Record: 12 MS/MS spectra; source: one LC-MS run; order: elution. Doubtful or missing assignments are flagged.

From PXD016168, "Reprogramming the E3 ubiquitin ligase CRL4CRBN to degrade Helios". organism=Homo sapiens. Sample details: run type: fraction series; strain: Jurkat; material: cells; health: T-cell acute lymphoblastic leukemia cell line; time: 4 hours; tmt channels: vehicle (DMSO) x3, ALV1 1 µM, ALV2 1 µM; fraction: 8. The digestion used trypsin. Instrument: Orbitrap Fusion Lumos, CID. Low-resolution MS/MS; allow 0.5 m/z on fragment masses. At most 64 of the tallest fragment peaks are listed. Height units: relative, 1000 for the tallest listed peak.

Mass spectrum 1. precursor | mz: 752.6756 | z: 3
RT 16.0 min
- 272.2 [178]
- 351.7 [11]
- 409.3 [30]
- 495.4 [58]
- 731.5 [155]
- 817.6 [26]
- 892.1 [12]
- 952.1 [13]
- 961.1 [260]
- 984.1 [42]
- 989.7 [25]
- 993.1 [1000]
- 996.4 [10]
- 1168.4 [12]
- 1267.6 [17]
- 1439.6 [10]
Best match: (tmt)-K(tmt)DDGDSMC(cam)GGPGM(ox)SDPR [toss-up, 50%]; alternatively (tmt)-K(tmt)DDGDSM(ox)C(cam)GGPGMSDPR [long shot, 35%]
Too few site-determining ions to place the modification firmly.
Annotation under the best match: 272.2 = y2, 409.3 = b3²⁺, 495.4 = b5²⁺, 817.6 = b3, 984.1 = b15-H2O²⁺, 989.7 = b5, 993.1 = b15²⁺, 1267.6 = y12, 1439.6 = y14

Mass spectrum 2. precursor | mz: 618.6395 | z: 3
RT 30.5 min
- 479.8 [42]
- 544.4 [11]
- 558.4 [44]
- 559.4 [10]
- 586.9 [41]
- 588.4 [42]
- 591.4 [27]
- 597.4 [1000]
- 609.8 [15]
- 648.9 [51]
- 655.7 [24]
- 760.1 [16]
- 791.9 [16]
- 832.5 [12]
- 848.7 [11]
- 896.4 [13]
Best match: (tmt)-M(ox)GSIFDREDQASPR [very likely, 90%]
PTMs: a TMT 6/10/11-plex tag on the N-terminus and oxidation on M1; Calculated mass: 1852.8941 Da; Precursor error: +1.4 ppm; Matched intensity: 13%; Residues the ladder does not order: M1-D6, R7-E8, Q10-R14
Annotation: 479.8 = y8²⁺, 558.4 = y5, 559.4 = y5 M+1, 591.4 = b8²⁺, 648.9 = b9²⁺

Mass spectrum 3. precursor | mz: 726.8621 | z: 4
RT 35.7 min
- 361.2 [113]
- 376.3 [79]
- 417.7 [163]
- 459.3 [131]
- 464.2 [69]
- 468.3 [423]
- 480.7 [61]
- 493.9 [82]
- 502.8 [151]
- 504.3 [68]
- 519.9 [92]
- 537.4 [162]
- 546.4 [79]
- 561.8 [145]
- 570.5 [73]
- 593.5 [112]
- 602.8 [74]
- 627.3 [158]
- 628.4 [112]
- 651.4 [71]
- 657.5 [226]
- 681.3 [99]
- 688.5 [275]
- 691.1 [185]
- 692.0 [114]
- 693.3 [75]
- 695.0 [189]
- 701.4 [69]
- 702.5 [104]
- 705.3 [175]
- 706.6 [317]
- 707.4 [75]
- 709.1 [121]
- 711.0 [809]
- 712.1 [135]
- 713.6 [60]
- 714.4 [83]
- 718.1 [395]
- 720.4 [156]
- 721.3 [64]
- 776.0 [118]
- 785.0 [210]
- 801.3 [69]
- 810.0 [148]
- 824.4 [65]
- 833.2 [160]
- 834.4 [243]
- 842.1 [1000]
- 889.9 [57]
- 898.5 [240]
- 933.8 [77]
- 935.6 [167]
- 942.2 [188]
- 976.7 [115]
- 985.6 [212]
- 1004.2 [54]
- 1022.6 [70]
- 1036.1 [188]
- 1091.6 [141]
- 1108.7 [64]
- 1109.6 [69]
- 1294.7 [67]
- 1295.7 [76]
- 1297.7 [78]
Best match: (tmt)-SM(ox)EQLTSSLNEGENTHM(ox)IHQK(tmt) [near certain, 99%]
PTMs: a TMT 6/10/11-plex tag on the N-terminus, oxidation on M2, oxidation on M17 and a TMT 6/10/11-plex tag on K21; Calculated mass: 2903.4159 Da; Precursor error: +1.2 ppm; Matched intensity: 45%; Residues the ladder does not order: E3-L5, G12-E13, H16-H19
Annotation: 376.3 = y1, 464.2 = b2, 468.3 = b6²⁺, 480.7 = y10³⁺, 504.3 = y2, 519.9 = y6²⁺, 561.8 = y12³⁺, 570.5 = y7²⁺, 627.3 = y8²⁺, 657.5 = y15³⁺, 693.3 = a4, 720.4 = y10²⁺, 776.0 = y11-H2O²⁺, 785.0 = y11²⁺, 834.4 = b5, 842.1 = y12²⁺, 898.5 = y13²⁺, 935.6 = b6, 942.2 = y14²⁺, 985.6 = y15²⁺, 1022.6 = b7, 1036.1 = y16²⁺, 1091.6 = b8-H2O, 1109.6 = b8, 1294.7 = y20²⁺

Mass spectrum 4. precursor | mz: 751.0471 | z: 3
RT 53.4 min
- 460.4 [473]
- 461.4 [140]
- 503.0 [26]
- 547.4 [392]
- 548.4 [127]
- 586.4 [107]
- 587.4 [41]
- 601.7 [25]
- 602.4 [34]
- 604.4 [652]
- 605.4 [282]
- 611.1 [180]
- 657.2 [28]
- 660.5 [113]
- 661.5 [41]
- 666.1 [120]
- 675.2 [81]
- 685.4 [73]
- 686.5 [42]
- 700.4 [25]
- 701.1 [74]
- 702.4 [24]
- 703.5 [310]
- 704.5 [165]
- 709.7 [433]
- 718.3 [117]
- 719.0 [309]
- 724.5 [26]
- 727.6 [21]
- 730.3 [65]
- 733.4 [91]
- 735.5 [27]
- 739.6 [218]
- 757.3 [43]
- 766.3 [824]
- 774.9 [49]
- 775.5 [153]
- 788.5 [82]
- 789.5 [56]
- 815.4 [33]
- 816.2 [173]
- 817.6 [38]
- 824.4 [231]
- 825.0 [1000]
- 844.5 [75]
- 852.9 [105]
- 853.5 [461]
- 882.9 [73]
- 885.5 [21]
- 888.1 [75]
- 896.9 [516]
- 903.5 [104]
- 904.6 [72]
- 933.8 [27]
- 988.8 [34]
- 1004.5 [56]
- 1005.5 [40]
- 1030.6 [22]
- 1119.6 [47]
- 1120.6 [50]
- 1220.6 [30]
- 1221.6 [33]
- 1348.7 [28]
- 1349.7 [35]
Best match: (tmt)-SETIQDTDTQSLVGSPSTR [near certain, 99%]
PTMs: a TMT 6/10/11-plex tag on the N-terminus; Calculated mass: 2250.1178 Da; Precursor error: +0.7 ppm; Matched intensity: 59%; Residues the ladder does not order: S1-I4, D6-T7, Q10-S11, G14-S15, P16-R19
Annotation: 460.4 = y4, 461.4 = y4 M+1, 547.4 = y5 or b3, 586.4 = y6-H2O, 604.4 = y6, 605.4 = y6 M+1, 611.1 = b9²⁺, 660.5 = b4, 661.5 = b4 M+1, 666.1 = b10-H2O²⁺ or y13-H2O²⁺, 675.2 = y13²⁺ or b10²⁺, 685.4 = y7-H2O, 703.5 = y7, 704.5 = y7 M+1, 709.7 = b11-H2O²⁺, 718.3 = b11²⁺, 766.3 = b12-H2O²⁺, 788.5 = b5, 824.4 = b13²⁺, 852.9 = y16²⁺ or b14²⁺, 896.9 = b15²⁺, 1004.5 = b7, 1005.5 = b7 M+1, 1119.6 = b8, 1220.6 = b9

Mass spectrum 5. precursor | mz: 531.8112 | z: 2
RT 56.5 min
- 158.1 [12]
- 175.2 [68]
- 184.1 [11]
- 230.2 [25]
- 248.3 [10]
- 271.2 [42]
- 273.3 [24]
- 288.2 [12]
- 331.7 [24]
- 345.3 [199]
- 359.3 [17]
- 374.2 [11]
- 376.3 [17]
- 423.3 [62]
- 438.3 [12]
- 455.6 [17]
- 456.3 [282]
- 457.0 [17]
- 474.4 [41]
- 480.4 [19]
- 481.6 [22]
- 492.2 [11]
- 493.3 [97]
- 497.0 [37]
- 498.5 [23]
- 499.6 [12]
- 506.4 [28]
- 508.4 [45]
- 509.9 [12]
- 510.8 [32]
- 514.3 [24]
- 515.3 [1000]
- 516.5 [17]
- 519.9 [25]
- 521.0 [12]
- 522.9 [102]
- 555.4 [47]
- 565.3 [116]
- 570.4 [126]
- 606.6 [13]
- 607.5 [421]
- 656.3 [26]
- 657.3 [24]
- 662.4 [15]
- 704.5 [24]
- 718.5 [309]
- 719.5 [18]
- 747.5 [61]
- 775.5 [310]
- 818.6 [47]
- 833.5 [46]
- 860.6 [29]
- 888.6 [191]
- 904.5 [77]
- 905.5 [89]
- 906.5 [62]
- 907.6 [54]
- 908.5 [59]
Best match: (tmt)-DYGPILR [near certain, 99%]
PTMs: a TMT 6/10/11-plex tag on the N-terminus; Calculated mass: 1061.6072 Da; Precursor error: +0.6 ppm; Matched intensity: 35%; Residues the ladder does not order: none
Annotation: 175.2 = y1, 271.2 = y2-NH3, 288.2 = y2, 345.3 = b1, 498.5 = y4, 508.4 = b2, 522.9 = precursor-H2O²⁺, 555.4 = y5, 565.3 = b3, 662.4 = b4, 718.5 = y6, 719.5 = y6 M+1, 747.5 = a5, 775.5 = b5, 860.6 = a6, 888.6 = b6

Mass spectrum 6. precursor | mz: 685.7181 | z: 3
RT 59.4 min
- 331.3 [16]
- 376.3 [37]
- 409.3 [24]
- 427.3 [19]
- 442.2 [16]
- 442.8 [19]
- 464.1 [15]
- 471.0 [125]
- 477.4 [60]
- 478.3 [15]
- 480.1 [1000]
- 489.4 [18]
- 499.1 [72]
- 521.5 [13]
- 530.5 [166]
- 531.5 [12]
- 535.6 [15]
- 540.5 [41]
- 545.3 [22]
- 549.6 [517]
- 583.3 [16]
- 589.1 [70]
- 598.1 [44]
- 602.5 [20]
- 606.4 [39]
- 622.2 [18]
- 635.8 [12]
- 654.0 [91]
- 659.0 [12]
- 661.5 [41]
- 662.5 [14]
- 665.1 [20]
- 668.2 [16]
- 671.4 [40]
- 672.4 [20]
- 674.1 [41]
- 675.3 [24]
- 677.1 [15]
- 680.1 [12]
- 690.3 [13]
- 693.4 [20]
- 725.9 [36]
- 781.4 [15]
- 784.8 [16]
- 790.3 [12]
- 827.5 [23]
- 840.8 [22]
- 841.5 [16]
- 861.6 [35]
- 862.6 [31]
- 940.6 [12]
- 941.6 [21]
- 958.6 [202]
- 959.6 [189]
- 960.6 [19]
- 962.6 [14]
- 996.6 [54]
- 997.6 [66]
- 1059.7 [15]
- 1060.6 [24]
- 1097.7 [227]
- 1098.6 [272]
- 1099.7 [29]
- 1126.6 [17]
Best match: (tmt)-TPSSSPPITPPASETK(tmt) [near certain, 99%]
PTMs: a TMT 6/10/11-plex tag on the N-terminus and a TMT 6/10/11-plex tag on K16; Calculated mass: 2054.1301 Da; Precursor error: +1.1 ppm; Matched intensity: 62%; Residues the ladder does not order: T1-S4, S5-I8, P11-S13
Annotation: 376.3 = y1, 471.0 = y7-H2O²⁺, 477.4 = y2, 478.3 = y2 M+1, 480.1 = y7²⁺, 530.5 = y8²⁺, 549.6 = b9²⁺, 602.5 = b4, 606.4 = y3, 671.4 = b5-H2O, 672.4 = b5-H2O M+1, 861.6 = y6, 941.6 = y7-NH3, 958.6 = y7, 996.6 = b8, 1097.7 = b9

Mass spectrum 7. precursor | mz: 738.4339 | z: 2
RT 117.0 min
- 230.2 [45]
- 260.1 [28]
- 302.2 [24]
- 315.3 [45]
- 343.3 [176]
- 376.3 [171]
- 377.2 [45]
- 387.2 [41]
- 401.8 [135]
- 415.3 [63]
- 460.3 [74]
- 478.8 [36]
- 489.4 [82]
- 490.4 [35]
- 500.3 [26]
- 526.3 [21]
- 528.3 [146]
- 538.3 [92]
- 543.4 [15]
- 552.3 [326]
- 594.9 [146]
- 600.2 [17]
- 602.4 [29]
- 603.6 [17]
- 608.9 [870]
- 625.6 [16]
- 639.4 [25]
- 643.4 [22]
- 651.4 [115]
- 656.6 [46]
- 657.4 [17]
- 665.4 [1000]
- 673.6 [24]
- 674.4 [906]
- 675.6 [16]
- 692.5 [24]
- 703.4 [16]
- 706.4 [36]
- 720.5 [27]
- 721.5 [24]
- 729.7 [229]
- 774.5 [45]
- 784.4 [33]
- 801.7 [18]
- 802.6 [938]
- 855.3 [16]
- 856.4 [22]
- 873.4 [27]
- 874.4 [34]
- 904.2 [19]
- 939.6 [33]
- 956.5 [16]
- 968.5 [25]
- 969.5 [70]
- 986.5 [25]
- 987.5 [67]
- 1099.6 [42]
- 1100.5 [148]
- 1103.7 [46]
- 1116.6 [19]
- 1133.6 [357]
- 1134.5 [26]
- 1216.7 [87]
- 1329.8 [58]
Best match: (tmt)-LPPHQPGFILQ [near certain, 99%]
PTMs: a TMT 6/10/11-plex tag on the N-terminus; Calculated mass: 1474.8499 Da; Precursor error: +2.2 ppm; Matched intensity: 72%; Residues the ladder does not order: P2-Q5, P6-G7
Annotation: 260.1 = y2, 315.3 = a1, 343.3 = b1, 401.8 = b5²⁺, 478.8 = b7²⁺, 552.3 = b8²⁺, 608.9 = b9²⁺, 665.4 = b10²⁺, 674.4 = y6 or b4, 729.7 = precursor-H2O²⁺, 774.5 = a5, 802.6 = y7 or b5, 956.5 = b7, 1103.7 = b8, 1116.6 = y10-NH3, 1133.6 = y10, 1134.5 = y10 M+1, 1216.7 = b9, 1329.8 = b10

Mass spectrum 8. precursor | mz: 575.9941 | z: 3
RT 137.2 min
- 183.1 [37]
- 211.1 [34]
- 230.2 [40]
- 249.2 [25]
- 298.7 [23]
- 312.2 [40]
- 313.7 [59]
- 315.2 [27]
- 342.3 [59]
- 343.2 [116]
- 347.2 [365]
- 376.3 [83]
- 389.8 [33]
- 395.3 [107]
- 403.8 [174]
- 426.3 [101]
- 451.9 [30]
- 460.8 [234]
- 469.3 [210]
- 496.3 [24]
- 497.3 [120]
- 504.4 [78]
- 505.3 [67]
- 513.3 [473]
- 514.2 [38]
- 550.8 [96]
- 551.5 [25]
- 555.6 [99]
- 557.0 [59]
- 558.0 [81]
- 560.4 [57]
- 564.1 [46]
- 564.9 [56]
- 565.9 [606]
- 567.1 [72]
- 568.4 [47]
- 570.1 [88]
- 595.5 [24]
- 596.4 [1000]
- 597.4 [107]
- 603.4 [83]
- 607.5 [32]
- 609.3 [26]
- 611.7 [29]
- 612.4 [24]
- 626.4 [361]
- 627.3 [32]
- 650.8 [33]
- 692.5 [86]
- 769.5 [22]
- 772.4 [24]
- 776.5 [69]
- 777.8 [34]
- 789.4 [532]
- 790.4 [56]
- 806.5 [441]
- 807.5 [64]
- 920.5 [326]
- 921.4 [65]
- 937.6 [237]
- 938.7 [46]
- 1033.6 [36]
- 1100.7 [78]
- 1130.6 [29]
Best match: (tmt)-IPGVPIMYISNHR [near certain, 99%]
PTMs: a TMT 6/10/11-plex tag on the N-terminus; Calculated mass: 1724.9599 Da; Precursor error: +0.3 ppm; Matched intensity: 81%; Residues the ladder does not order: P2-G3
Annotation: 312.2 = y2, 313.7 = y5²⁺, 315.2 = a1, 343.2 = b1, 347.2 = b5²⁺, 395.3 = y6²⁺, 403.8 = b6²⁺, 426.3 = y3, 469.3 = a3 or b7²⁺, 496.3 = y4-NH3, 497.3 = b3, 513.3 = y4, 514.2 = y4 M+1, 550.8 = b8²⁺, 565.9 = y9²⁺, 568.4 = a4, 570.1 = precursor-H2O³⁺, 596.4 = b4, 597.4 = b4 M+1, 607.5 = b9²⁺, 626.4 = y5, 627.3 = y5 M+1, 692.5 = y12²⁺, 772.4 = y6-NH3, 776.5 = b12²⁺, 789.4 = y6, 790.4 = y6 M+1, 806.5 = b6, 807.5 = b6 M+1, 920.5 = y7, 921.4 = y7 M+1, 937.6 = b7, 938.7 = b7 M+1, 1033.6 = y8, 1100.7 = b8, 1130.6 = y9

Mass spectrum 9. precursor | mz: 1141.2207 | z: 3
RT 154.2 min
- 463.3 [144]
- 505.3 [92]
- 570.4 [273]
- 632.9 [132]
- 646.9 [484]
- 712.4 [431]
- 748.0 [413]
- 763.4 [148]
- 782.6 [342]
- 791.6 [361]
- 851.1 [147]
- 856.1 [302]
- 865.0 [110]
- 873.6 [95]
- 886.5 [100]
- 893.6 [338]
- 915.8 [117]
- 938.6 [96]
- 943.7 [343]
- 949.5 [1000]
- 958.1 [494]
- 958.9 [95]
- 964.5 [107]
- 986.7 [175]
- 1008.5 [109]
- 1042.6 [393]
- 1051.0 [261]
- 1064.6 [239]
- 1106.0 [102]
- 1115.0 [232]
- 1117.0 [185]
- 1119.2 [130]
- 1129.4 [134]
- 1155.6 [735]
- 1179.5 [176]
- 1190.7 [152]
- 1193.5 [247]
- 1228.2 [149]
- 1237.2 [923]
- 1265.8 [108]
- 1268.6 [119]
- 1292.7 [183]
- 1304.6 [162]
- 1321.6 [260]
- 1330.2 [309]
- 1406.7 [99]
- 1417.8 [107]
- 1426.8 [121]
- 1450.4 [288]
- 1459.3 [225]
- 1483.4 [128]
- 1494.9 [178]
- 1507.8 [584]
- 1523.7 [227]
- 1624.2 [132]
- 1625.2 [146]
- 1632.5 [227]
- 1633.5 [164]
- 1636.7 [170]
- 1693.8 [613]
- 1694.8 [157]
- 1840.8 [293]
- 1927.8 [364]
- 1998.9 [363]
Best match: (tmt)-NLLSQTGVLHMASFGEGEQEDGEEEEK(tmt) [near certain, 99%]
PTMs: a TMT 6/10/11-plex tag on the N-terminus and a TMT 6/10/11-plex tag on K27; Calculated mass: 3420.6397 Da; Precursor error: +0.2 ppm; Matched intensity: 87%; Residues the ladder does not order: N1-L2, S4-T6
Annotation: 505.3 = y2, 570.4 = b3, 646.9 = b10²⁺, 712.4 = b11²⁺, 748.0 = b12²⁺, 763.4 = y4, 782.6 = b13-H2O²⁺, 791.6 = b13²⁺, 856.1 = b14-H2O²⁺, 865.0 = b14²⁺, 886.5 = b6, 893.6 = b15²⁺, 943.7 = b7, 949.5 = y6, 958.1 = b16²⁺, 964.5 = y15²⁺, 986.7 = b17²⁺, 1042.6 = b8, 1051.0 = b18²⁺, 1064.6 = y7, 1106.0 = b19-H2O²⁺, 1115.0 = b19²⁺, 1155.6 = b9, 1179.5 = b20²⁺, 1190.7 = y19²⁺, 1193.5 = y8, 1228.2 = b21-H2O²⁺, 1237.2 = b21²⁺, 1265.8 = b22²⁺, 1268.6 = y21²⁺, 1292.7 = b10, 1304.6 = y9-NH3, 1321.6 = y9, 1330.2 = b23²⁺, 1406.7 = b11-NH3, 1417.8 = y24-H2O²⁺, 1426.8 = y24²⁺, 1450.4 = b25-H2O²⁺, 1459.3 = b25²⁺, 1483.4 = y25²⁺, 1494.9 = b12, 1507.8 = y11, 1523.7 = b26²⁺, 1636.7 = y12, 1693.8 = y13, 1694.8 = y13 M+1, 1840.8 = y14, 1927.8 = y15, 1998.9 = y16

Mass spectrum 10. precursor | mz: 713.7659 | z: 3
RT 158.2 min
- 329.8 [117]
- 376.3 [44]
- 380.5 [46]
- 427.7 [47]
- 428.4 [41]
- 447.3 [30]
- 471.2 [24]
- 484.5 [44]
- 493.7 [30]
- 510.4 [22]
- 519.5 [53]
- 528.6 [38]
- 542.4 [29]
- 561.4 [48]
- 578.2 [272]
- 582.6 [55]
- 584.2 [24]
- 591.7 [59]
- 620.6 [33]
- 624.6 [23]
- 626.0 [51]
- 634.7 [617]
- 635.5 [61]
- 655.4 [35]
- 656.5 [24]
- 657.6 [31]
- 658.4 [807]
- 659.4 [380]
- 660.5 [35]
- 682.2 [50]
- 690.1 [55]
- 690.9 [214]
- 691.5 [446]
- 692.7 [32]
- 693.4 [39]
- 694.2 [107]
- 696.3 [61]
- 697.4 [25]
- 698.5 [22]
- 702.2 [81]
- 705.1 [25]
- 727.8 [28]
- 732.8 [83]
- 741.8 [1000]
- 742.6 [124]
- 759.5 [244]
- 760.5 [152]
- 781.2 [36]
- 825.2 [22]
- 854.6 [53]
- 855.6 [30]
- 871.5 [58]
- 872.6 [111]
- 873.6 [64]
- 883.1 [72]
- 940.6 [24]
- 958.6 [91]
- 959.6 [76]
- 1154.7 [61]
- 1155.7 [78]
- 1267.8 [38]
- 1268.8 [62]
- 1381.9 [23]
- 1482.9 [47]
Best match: (tmt)-IAQLSESPVILTPNAK(tmt) [near certain, 99%]
PTMs: a TMT 6/10/11-plex tag on the N-terminus and a TMT 6/10/11-plex tag on K16; Calculated mass: 2138.2717 Da; Precursor error: +2.0 ppm; Matched intensity: 65%; Residues the ladder does not order: I1-Q3, P8-V9
Annotation: 329.8 = y4²⁺, 376.3 = y1, 447.3 = y2, 542.4 = b3, 561.4 = y3, 578.2 = b9²⁺, 634.7 = b10²⁺ or y10²⁺, 655.4 = b4, 658.4 = y4, 659.4 = y4 M+1, 732.8 = b12-H2O²⁺ or b12-NH3²⁺, 741.8 = b12²⁺, 742.6 = b5, 759.5 = y5, 760.5 = y5 M+1, 871.5 = b6, 872.6 = y6, 940.6 = b7-H2O, 958.6 = b7, 1154.7 = b9, 1267.8 = b10, 1268.8 = y10

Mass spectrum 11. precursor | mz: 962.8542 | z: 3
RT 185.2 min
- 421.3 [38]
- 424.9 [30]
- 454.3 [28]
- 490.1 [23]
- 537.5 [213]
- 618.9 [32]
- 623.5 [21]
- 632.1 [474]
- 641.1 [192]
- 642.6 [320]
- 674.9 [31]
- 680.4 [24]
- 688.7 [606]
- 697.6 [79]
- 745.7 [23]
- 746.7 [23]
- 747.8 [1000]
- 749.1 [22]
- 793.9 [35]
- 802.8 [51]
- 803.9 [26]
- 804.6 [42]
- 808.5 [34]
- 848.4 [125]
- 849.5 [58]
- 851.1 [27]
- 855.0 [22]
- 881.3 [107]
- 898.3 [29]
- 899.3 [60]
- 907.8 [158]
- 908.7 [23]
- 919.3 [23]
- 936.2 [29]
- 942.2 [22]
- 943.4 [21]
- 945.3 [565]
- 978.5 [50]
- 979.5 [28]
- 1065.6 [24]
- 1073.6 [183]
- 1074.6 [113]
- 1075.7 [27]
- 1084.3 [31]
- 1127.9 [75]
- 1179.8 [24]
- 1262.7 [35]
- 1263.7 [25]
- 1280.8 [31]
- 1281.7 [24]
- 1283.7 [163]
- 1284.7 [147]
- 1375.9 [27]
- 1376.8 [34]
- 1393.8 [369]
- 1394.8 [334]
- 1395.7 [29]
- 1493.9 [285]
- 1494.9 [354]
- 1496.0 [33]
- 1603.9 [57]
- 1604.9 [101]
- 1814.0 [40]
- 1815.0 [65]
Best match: (tmt)-SEFSQVASNTIPLPLPQPNTC(cam)K(tmt) [near certain, 99%]
PTMs: a TMT 6/10/11-plex tag on the N-terminus, carbamidomethylation on C21 and a TMT 6/10/11-plex tag on K22; Calculated mass: 2885.5363 Da; Precursor error: +1.6 ppm; Matched intensity: 65%; Residues the ladder does not order: S1-S4, V6-A7, N9-T10, P12-L13, P16-Q17, P18-K22
Annotation: 424.9 = y5²⁺, 537.5 = y7²⁺, 641.1 = b10²⁺, 642.6 = y9²⁺, 680.4 = b4, 688.7 = b11-H2O²⁺, 697.6 = b11²⁺, 747.8 = y11²⁺, 808.5 = b5, 848.4 = y5, 849.5 = y5 M+1, 851.1 = b14²⁺, 907.8 = b15²⁺, 978.5 = b7, 979.5 = b7 M+1, 1065.6 = b8, 1073.6 = y7, 1074.6 = y7 M+1, 1262.7 = b10-H2O, 1280.8 = b10, 1281.7 = b10 M+1, 1283.7 = y9, 1284.7 = y9 M+1, 1393.8 = b11, 1394.8 = b11 M+1, 1493.9 = y11, 1603.9 = b13, 1814.0 = b15

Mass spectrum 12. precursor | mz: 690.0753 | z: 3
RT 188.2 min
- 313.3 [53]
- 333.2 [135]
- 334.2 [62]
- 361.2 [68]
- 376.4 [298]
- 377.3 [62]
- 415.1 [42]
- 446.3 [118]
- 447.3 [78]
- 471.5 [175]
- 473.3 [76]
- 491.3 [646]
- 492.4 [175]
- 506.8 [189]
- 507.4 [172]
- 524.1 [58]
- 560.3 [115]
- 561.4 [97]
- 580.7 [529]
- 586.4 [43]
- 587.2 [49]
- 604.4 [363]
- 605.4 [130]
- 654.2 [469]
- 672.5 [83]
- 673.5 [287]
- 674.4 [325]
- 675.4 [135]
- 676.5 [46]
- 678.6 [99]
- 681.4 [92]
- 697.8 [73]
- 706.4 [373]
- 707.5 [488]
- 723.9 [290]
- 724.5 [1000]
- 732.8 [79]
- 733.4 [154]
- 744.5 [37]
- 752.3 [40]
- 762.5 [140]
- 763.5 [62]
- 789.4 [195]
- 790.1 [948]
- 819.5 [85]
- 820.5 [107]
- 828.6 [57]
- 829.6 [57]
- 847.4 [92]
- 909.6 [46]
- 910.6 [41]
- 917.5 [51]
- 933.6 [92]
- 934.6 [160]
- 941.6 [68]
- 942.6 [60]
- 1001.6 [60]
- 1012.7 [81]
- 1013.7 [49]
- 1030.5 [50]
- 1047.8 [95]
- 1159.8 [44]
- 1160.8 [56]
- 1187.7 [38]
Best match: (tmt)-SVLEGIIAFFSALDK(tmt) [near certain, 99%]
PTMs: a TMT 6/10/11-plex tag on the N-terminus and a TMT 6/10/11-plex tag on K15; Calculated mass: 2067.2022 Da; Precursor error: +0.9 ppm; Matched intensity: 46%; Residues the ladder does not order: S1-E4, G5-I6
Annotation: 376.4 = y1, 377.3 = y1 M+1, 471.5 = b7²⁺, 473.3 = y2-H2O, 491.3 = y2, 492.4 = y2 M+1, 506.8 = b8²⁺, 580.7 = b9²⁺, 586.4 = y3-H2O, 604.4 = y3, 605.4 = y3 M+1, 654.2 = b10²⁺, 675.4 = y4, 676.5 = y4 M+1, 706.4 = y11²⁺, 723.9 = b12-H2O²⁺, 744.5 = y5-H2O, 762.5 = y5, 763.5 = y5 M+1, 789.4 = b13²⁺, 828.6 = b6, 847.4 = b14²⁺, 909.6 = y6, 941.6 = b7, 1012.7 = b8, 1013.7 = b8 M+1, 1159.8 = b9